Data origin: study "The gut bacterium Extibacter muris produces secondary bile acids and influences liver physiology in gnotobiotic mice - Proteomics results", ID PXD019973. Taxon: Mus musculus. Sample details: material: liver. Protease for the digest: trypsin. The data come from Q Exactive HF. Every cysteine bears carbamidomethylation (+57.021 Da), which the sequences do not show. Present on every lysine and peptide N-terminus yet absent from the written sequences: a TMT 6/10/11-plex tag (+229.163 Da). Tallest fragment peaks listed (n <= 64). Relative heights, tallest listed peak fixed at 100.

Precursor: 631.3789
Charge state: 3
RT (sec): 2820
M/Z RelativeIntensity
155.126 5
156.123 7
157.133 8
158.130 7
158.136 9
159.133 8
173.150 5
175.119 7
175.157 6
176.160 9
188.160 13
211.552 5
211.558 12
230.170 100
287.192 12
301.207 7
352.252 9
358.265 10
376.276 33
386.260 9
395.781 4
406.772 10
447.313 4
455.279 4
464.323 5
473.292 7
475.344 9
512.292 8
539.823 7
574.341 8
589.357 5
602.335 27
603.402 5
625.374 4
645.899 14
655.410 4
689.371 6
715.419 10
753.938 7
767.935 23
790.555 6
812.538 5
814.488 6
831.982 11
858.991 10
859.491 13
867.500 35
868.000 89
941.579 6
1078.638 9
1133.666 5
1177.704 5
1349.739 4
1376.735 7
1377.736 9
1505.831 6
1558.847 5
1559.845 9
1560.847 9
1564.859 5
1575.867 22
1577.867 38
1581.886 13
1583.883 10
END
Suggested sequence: GVSEIVHEGKK and a sodium ion in place of a proton (+21.982 Da), position not fixed by the fragments
Chance of being right: 0.90
Alternative assignments: none
Source protein: Fatty acid-binding protein, liver (Fabp1, P12710)
Location: 37-47
Precursor neutral mass: 1891.115 Da
Peak identities: [(376.276, "y1"), (790.555, "y3"), (395.781, "y3^2"), (941.579, "y4"), (1078.638, "y5"), (539.823, "y5^2"), (1177.704, "y6"), (589.357, "y6^2"), (645.899, "y7^2"), (753.938, "y9^2"), (287.192, "b1"), (386.260, "b2"), (473.292, "b3"), (602.335, "b4"), (715.419, "b5"), (814.488, "b6"), (455.279, "b3-18"), (358.265, "a2"), (574.341, "a4"), (625.374, "prec-18^3"), (230.170, "tag ion")]